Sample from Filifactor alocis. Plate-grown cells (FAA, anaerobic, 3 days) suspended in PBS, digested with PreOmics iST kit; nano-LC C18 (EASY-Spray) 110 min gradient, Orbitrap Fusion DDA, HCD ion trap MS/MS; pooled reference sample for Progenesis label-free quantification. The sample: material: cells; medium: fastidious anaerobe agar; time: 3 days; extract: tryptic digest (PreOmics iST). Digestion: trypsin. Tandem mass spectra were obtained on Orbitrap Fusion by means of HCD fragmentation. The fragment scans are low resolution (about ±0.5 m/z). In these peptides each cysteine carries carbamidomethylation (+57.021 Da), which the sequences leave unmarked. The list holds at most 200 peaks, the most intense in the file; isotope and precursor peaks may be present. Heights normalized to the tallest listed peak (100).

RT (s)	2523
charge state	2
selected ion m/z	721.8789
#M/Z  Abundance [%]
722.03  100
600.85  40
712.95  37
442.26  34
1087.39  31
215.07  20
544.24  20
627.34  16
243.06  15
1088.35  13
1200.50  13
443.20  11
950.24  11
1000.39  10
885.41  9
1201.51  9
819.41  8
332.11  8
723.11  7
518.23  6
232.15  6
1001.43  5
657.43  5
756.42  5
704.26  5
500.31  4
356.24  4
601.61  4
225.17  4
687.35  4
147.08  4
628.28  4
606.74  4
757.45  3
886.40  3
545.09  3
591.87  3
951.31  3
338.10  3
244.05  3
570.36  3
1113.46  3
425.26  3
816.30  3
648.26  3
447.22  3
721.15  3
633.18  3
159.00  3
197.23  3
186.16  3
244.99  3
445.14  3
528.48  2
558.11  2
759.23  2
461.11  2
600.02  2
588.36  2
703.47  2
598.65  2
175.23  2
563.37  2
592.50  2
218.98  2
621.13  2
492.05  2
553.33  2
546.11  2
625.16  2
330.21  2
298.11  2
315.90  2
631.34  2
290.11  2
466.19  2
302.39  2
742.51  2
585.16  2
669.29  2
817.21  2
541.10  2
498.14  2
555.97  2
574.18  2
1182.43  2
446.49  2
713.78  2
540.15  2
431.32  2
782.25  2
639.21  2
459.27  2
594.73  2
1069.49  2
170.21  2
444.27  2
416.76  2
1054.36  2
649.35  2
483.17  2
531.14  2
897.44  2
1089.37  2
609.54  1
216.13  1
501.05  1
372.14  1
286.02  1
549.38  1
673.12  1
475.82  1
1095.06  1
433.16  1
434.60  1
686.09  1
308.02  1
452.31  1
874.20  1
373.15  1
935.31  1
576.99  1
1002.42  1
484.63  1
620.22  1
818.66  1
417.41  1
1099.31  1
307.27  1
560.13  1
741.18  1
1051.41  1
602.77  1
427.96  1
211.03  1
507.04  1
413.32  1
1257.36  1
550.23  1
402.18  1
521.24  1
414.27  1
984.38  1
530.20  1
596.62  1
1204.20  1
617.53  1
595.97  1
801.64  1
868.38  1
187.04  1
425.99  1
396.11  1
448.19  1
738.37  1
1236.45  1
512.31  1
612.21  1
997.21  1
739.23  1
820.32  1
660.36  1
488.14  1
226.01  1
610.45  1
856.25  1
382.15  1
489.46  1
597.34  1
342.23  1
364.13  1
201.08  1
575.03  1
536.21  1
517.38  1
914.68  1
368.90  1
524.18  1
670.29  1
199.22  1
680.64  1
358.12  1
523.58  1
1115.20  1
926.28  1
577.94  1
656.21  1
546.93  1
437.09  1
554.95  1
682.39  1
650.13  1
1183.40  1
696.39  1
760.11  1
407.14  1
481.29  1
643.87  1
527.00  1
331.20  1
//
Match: EILSDEEGKPIGR - 0.99
Matched intensity: 46% | Backbone bonds with an ion: 10 of 12 | Species: Filifactor alocis | Measured neutral mass: 1441.743 Da | Order not fixed by the main ion series: P10-I11, G12-R13
Peak annotations:
215.07	a2
225.17	b2-H2O
232.15	y2
243.06	b2
356.24	b3
442.26	y4
443.20	b4
444.27	b4 isotope
530.20	a5
544.24	y10++
570.36	y5
600.85	y11++
627.34	y6
628.28	y6 isotope
657.43	y12++
669.29	b6-H2O
670.29	b6-H2O isotope
687.35	b6
712.95	p-H2O++
738.37	y7-H2O
756.42	y7
816.30	b7
817.21	b7 isotope
885.41	y8
886.40	y8 isotope
984.38	b9-NH3
1000.39	y9
1001.43	b9
1002.42	b9 isotope
1069.49	y10-H2O
1087.39	y10
1088.35	y10 isotope
1200.50	y11
1201.51	y11 isotope